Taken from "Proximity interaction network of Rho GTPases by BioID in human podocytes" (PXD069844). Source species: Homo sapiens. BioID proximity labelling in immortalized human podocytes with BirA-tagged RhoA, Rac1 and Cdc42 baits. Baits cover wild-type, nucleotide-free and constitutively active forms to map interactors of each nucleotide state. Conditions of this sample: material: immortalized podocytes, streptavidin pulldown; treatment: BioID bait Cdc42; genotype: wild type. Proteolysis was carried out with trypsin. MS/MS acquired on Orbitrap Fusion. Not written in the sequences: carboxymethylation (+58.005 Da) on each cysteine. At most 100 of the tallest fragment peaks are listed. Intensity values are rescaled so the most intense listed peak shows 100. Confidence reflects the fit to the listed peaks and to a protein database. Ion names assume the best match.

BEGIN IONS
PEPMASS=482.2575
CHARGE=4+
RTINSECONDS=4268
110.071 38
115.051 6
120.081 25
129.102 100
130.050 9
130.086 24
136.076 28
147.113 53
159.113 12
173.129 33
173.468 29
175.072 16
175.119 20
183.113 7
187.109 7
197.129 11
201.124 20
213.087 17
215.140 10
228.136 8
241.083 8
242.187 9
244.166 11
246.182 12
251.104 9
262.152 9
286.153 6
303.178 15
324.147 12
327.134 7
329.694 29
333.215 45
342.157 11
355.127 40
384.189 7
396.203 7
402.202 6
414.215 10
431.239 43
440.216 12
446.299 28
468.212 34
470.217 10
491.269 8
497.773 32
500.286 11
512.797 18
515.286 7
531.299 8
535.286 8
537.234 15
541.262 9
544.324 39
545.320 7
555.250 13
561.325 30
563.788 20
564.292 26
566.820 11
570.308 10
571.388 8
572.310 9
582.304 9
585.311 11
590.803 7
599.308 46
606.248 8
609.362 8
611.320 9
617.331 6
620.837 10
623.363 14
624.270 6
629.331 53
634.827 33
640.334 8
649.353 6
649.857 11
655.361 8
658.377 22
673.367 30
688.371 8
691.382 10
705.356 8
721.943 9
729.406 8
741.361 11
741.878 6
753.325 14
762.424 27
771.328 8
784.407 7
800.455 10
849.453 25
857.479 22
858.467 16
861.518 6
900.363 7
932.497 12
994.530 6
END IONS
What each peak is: [(110.071, "imm H"), (115.051, "b2+"), (120.081, "imm F"), (129.102, "y1-H2O+"), (130.086, "y1-NH3+"), (147.113, "y1+"), (215.140, "y4-NH3++"), (228.136, "b3+"), (246.182, "y2+"), (329.694, "y6++"), (333.215, "y3+"), (342.157, "internal GFH"), (402.202, "internal KGSE"), (446.299, "y4+"), (497.773, "y10++"), (500.286, "b6+"), (561.325, "y5+"), (563.788, "b12++"), (564.292, "b12++ iso1"), (599.308, "b13++"), (611.320, "b7-H2O+"), (629.331, "b7+"), (634.827, "b14++"), (649.353, "y13++"), (658.377, "y6+"), (705.356, "y14-NH3++"), (800.455, "y8+"), (857.479, "y9+"), (932.497, "b10+"), (994.530, "y10+")]
Best match: GGLKGSEVGFHGAAPDISVK
ID confidence: very strong
Chemical formula: C85H136N24O27 | Calculated monoisotopic mass: 1925.0007 Da | Precursor error: +0.1 ppm | Cleavages seen: 14 of 19 | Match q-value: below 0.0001 | Protein's organism: Homo sapiens